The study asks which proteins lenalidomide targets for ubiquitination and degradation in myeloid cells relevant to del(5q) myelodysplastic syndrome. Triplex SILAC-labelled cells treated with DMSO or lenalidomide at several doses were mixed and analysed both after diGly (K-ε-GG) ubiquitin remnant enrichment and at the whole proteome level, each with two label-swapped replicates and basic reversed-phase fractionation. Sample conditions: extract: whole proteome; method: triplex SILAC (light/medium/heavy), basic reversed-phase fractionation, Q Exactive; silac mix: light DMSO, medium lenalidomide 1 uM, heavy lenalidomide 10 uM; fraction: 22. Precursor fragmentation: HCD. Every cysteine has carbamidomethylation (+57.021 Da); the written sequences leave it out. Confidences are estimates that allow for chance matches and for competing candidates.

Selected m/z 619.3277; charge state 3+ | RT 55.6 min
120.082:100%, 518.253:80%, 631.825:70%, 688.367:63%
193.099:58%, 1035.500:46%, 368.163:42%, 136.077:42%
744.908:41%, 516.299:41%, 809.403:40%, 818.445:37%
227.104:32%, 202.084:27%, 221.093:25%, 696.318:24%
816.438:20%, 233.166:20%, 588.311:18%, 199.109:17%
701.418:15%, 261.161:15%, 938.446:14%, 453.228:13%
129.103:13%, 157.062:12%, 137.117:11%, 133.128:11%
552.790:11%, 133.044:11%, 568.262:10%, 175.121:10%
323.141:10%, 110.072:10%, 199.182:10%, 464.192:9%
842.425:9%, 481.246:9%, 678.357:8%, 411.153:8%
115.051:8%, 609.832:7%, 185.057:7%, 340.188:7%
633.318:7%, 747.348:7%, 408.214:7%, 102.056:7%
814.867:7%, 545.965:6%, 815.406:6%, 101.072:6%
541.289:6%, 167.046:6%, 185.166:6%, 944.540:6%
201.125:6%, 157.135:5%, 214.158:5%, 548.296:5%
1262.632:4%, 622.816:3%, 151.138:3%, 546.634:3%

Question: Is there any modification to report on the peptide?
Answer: The answer is no.

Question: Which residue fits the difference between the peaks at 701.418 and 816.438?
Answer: That is a gap of 115.020, so it matches aspartate (D) (residue mass 115.027).

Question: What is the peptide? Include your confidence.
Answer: GYFLISACKDGKPMLR, firm, 99%

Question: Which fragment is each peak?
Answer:
mz,ion
175.121,y1
516.299,y4
701.418,y6
816.438,y7
944.540,y8
552.790,y9^2
588.311,y10^2
1262.632,y11
631.825,y11^2
688.367,y12^2
744.908,y13^2
818.445,y14^2
545.965,y14^3
221.093,b2
368.163,b3
481.246,b4
622.816,y11-18^2
193.099,a2
201.125,internal-IS
233.166,internal-FL-28
261.161,internal-FL
120.082,immonium F
133.044,immonium C(cam)
136.077,immonium Y